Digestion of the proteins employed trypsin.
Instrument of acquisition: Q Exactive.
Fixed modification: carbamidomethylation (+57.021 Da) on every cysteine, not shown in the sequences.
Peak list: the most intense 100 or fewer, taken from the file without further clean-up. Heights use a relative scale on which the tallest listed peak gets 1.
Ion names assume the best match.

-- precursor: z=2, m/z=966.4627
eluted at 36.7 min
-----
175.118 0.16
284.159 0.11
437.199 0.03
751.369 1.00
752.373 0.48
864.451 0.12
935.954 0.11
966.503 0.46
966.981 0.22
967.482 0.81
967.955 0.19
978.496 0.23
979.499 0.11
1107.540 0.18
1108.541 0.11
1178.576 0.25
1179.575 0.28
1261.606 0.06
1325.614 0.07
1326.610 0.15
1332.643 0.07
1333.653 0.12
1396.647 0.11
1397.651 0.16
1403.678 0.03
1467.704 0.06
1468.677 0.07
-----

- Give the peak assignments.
  175.118 [y1 +R]; 751.369 [y7]; 864.451 [y8 +L]; 978.496 [y9 +N]; 1107.540 [y10 +E]; 1178.576 [y11 +A]; 1325.614 [y12 +M[+15.9949]]; 1396.647 [y13 +A]; 1261.606 [y12-CH4SO]; 1332.643 [y13-CH4SO]; 1403.678 [y14-CH4SO]; 284.159 [b3-H2O]; 437.199 [int. TTYA]; 752.373 [y7 isotope]; 979.499 [y9 isotope]; 1108.541 [y10 isotope]; 1179.575 [y11 isotope]; 1397.651 [y13 isotope]

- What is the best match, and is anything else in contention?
  VTTYAAM[+15.9949]AENLPSGTAYR
Reliability: confident